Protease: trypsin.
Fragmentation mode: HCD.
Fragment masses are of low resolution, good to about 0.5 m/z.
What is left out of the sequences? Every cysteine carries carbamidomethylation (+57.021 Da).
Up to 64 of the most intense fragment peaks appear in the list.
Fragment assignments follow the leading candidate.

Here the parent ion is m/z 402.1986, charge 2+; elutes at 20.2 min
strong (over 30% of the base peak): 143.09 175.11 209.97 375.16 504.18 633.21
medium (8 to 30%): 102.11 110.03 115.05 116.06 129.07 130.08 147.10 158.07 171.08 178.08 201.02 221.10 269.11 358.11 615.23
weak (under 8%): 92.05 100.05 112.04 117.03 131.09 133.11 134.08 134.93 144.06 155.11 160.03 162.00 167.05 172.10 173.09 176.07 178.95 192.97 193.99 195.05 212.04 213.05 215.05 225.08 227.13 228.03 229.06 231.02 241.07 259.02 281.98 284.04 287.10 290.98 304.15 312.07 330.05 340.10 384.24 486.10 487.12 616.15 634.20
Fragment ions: 143.09 a2, 158.07 y1-17, 171.08 b2, 175.11 y1, 287.10 y2-17, 304.15 y2, 358.11 y3-17, 375.16 y3, 504.18 y4, 615.23 y5-18, 633.21 y5, 634.20 y5 M+1
Peptide: AVEEAER, highly likely
Mods: none; Formula: C32H54N10O14; Calculated monoisotopic mass: 802.3821 Da; Backbone bonds with an ion: 5 of 6; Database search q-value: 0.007; Observed mass: 802.383 Da